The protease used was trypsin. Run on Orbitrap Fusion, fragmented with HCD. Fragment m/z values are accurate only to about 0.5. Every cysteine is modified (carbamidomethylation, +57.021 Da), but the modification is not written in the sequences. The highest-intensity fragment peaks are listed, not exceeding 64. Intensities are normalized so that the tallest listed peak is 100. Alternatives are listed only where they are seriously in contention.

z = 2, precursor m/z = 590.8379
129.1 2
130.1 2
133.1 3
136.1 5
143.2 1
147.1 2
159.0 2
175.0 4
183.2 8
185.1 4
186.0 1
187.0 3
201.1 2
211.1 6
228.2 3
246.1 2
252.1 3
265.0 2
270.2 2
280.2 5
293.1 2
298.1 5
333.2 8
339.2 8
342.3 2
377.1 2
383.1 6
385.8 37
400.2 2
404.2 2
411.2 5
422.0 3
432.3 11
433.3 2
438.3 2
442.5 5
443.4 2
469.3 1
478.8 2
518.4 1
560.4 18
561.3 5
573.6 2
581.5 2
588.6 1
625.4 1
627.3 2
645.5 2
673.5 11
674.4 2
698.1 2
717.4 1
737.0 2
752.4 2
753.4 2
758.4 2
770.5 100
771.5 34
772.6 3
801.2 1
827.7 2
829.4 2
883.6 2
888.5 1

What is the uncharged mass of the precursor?
1179.661 Da, from (m/z − 1.00728) × 2.

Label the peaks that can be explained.
y1 175.0, y2 246.1, y3 333.2, y4 432.3, y5 560.4, y6 673.5, y7 770.5, y7²⁺ 385.8, y8 883.6, b3 298.1, b4 411.2, y2-H2O 228.2, y7-H2O 752.4, b3-H2O 280.2, a3 270.2, y4 iso1 433.3, y5 iso1 561.3, y6 iso1 674.4, y7 iso1 771.5

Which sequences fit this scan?
1. (-17.03)-QSVLPLQVSAR	almost certain

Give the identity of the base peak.
Assignment for m/z 770.5: y7, i.e. the last 7 residues (PLQVSAR), charge 1+.